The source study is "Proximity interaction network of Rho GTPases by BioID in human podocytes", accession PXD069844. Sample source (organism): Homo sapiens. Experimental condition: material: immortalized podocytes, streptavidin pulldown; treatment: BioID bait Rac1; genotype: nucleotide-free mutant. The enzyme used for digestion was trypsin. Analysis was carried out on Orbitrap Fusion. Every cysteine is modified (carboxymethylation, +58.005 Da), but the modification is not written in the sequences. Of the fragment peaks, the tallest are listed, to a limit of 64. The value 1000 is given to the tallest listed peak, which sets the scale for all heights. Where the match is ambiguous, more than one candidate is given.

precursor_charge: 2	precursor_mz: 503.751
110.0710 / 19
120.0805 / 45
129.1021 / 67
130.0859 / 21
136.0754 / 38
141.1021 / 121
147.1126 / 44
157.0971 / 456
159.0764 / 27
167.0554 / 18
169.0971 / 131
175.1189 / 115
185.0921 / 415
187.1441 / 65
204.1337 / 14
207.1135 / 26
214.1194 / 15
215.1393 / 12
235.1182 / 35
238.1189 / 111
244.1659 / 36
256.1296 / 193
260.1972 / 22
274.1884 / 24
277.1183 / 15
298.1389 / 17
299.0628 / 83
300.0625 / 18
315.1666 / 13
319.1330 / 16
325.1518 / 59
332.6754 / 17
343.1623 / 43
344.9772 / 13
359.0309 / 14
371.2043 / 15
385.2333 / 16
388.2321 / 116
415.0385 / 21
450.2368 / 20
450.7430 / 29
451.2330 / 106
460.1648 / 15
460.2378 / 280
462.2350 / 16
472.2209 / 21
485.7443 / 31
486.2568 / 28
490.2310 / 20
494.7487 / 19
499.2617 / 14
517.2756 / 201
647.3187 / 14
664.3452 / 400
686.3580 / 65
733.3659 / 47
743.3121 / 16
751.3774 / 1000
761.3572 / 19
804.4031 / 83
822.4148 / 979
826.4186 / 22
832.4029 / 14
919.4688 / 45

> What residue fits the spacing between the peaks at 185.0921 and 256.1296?
The gap comes to 71.0375. The residue that fits is alanine (A), residue mass 71.0371.

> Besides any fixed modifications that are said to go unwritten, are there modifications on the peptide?
No, nothing to report.

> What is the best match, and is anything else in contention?
- SPASFENVR (very strong, 99%)

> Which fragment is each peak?
751.38 y6 | 822.41 y7 | 157.10 a2 | 185.09 b2 | 664.35 y5 | 460.24 y8++ | 517.28 y4 | 256.13 b3 | 169.10 int(PA) | 141.10 int(PA-CO) | 388.23 y3 | 175.12 y1 | 238.12 b3-H2O | 451.23 y8-H2O++ | 804.40 y7-H2O | 325.15 b4-H2O | 733.37 y6-H2O | 919.47 y8 | 120.08 F immonium | 343.16 b4 | 159.08 int(AS) | 274.19 y2 | 472.22 b5-H2O | 490.23 b5 | 494.75 parent-H2O++ | 332.68 y5++ | 462.24 a5 | 371.20 y3-NH3 | 214.12 int(NV) | 277.12 int(FE) | 647.32 y5-NH3 | 499.26 y4-H2O | 315.17 a4

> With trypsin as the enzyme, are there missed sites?
No missed sites.